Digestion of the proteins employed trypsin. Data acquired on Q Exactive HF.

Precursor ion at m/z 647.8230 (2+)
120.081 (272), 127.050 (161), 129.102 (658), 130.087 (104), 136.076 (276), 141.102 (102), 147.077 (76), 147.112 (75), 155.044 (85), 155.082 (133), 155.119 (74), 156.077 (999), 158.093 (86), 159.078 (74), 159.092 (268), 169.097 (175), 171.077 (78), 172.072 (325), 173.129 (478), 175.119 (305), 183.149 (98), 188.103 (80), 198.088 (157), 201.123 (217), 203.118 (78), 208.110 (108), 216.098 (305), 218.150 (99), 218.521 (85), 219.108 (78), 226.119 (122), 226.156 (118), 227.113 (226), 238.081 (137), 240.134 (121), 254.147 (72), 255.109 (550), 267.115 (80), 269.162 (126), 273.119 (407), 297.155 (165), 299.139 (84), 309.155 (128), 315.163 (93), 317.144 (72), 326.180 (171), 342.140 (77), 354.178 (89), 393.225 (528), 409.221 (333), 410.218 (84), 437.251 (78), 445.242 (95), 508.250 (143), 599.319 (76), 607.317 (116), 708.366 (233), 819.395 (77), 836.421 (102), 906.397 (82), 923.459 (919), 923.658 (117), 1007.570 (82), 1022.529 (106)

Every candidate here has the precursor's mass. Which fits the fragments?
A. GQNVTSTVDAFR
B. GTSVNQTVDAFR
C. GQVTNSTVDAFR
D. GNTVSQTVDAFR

Result: D, GNTVSQTVDAFR. Per candidate, the matched b and y ions number 5 for A, 7 for B, 5 for C and 10 for D.

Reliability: firm
Marked peaks:
mz,ion
175.119,y(1)
393.225,y(3)
508.250,y(4)
607.317,y(5)
708.366,y(6)
836.421,y(7)
923.459,y(8)
1022.529,y(9)
172.072,b(2)
273.119,b(3)
158.093,y(1)-NH3
819.395,y(7)-NH3
155.044,b(2)-NH3
255.109,b(3)-H2O
354.178,b(4)-H2O
297.155,int NTV-H2O
315.163,int NTV
317.144,int SQT
120.081,imm F